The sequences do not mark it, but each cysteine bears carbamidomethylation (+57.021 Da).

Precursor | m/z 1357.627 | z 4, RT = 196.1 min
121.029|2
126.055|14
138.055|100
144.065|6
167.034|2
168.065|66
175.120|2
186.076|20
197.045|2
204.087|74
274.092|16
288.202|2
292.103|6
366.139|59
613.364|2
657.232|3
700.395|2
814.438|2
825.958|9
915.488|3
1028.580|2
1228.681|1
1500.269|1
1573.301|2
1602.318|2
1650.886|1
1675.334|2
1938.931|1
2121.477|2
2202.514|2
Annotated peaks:
175.120	y1 +R
288.202	y2 +L
613.364	y5 +PVE
700.395	y6 +S
814.438	y7 +N
915.488	y8 +T
1028.580	y9 +L
1228.681	y11 +TV
1650.886	y15
825.958	y15++
138.055	oxonium HexNAc fragment
144.065	oxonium HexNAc fragment
168.065	oxonium HexNAc-2H2O
186.076	oxonium HexNAc-H2O
204.087	oxonium HexNAc
366.139	oxonium HexHexNAc
1500.269	Y1++
1573.301	Y1+Fuc++
Peptide matches:
* RSNYTPITNVPPEVTVLTNSPVELR with an N-glycan of about 2629 Da, composition not settled, taking the precursor as the M+2 isotope peak, probability 90%
Neutral mass: 5426.479 Da

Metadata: Sample source (organism): Homo sapiens. The sample: health: multiple myeloma; strain: AMO-1; extract: phosphopeptide enrichment (Fe3+-IMAC). The peptides result from digestion with trypsin. Spectra from Q Exactive Plus, fragmentation method HCD.